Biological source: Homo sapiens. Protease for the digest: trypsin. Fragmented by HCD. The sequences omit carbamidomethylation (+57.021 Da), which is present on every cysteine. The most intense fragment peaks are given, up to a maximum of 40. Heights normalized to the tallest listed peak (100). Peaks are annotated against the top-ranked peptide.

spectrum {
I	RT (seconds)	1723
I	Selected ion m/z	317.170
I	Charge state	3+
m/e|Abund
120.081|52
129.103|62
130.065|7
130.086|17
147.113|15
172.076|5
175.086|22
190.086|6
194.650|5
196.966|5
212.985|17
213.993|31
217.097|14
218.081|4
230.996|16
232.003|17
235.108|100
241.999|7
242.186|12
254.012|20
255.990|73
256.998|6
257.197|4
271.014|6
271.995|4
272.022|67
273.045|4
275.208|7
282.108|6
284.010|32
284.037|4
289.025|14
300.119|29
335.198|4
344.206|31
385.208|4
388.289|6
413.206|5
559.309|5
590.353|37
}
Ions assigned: 147.113 = y1; 275.208 = y2; 388.289 = y3; 194.650 = y3²⁺; 590.353 = y5; 344.206 = y6²⁺; 129.103 = y1-H2O; 130.086 = y1-NH3; 257.197 = y2-H2O; 335.198 = y6-H2O²⁺; 235.108 = a2; 282.108 = internal PSD-H2O; 300.119 = internal PSD; 413.206 = internal PSDL; 120.081 = immonium F
What it could be:
1) DFPSDLKK [strong, 90%]
PTMs: none | Monoisotopic mass: 948.4916 Da | Intensity explained: 49% | Bonds covered: 5 of 7 | Observed mass: 948.488 Da